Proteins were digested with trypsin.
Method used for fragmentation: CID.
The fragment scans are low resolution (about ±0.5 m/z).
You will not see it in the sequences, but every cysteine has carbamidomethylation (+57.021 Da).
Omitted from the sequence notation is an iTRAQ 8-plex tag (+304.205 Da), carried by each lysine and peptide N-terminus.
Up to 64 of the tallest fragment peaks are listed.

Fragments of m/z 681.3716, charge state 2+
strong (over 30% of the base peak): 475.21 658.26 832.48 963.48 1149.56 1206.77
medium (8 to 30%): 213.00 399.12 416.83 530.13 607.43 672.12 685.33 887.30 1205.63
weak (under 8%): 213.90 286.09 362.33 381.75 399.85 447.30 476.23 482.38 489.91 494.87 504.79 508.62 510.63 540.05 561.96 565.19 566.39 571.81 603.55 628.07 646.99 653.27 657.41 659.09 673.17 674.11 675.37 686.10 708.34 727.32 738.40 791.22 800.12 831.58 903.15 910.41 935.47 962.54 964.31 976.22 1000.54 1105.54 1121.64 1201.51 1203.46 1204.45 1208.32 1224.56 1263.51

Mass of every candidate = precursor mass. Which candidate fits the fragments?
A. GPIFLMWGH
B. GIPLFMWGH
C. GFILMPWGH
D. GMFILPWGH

Answer: B
b and y ions matched to peaks: 10 for A, 12 for B, 7 for C and 7 for D.

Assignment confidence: 0.99
Peaks accounted for:
y_2	213.00
y_3	399.12
y_4	530.13
y_7	887.30
y_8	1000.54
b_2	475.21
b_4	685.33
b_5	832.48
b_6	963.48
b_7	1149.56
b_8	1206.77
a_2	447.30
a_4	657.41
a_6	935.47
a_7	1121.64
prec-H2O(2+)	672.12
b_2 M+1	476.23
b_6 M+1	964.31